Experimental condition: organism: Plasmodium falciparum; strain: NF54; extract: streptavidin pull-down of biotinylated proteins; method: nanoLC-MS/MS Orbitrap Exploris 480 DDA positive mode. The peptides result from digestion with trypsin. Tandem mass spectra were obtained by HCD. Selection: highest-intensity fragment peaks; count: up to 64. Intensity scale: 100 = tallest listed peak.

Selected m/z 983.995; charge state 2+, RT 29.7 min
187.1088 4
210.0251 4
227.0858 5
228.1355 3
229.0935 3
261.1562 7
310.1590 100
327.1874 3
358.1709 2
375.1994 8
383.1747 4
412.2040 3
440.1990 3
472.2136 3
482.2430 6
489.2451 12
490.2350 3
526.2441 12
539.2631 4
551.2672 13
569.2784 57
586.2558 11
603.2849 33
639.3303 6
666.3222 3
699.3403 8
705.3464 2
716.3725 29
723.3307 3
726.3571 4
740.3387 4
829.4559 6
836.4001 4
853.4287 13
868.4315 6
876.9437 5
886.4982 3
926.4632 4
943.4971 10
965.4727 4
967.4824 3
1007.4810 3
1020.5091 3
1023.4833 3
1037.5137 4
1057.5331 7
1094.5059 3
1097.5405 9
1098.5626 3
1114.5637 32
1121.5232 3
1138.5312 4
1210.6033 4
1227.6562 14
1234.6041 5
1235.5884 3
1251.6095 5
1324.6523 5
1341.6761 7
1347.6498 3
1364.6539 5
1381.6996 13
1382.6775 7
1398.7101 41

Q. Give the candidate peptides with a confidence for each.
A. DVK[Biotin]GNLGNNILNNNNK (90%)

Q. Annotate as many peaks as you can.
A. {"261.1562": "y_2+", "375.1994": "y_3+", "489.2451": "y_4+", "603.2849": "y_5+", "716.3725": "y_6+", "829.4559": "y_7+", "943.4971": "y_8+", "1057.5331": "y_9+", "1114.5637": "y_10+", "1227.6562": "y_11+", "1341.6761": "y_12+", "1398.7101": "y_13+", "876.9437": "y_14++", "926.4632": "y_15++", "569.2784": "b_3+", "740.3387": "b_5+", "853.4287": "b_6+", "1138.5312": "b_9+", "1251.6095": "b_10+", "358.1709": "y_3-NH3+", "472.2136": "y_4-NH3+", "586.2558": "y_5-NH3+", "699.3403": "y_6-NH3+", "1097.5405": "y_10-NH3+", "1210.6033": "y_11-NH3+", "1324.6523": "y_12-NH3+", "1381.6996": "y_13-NH3+", "868.4315": "y_14-NH3++", "551.2672": "b_3-H2O+", "836.4001": "b_6-NH3+", "1007.4810": "b_8-NH3+", "1121.5232": "b_9-NH3+", "1234.6041": "b_10-NH3+", "187.1088": "a_2+", "228.1355": "int NL", "229.0935": "int NN", "412.2040": "int K[Biotin]G", "526.2441": "int K[Biotin]GN", "639.3303": "int K[Biotin]GNL"}

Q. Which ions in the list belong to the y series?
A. y2, y3, y4, y5, y6, y7, y8, y9, y10, y11, y12, y13, y14 and y15.

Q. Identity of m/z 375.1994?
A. Peak at m/z 375.1994, assigned y_3+: the last 3 residues (NNK), charge 1+.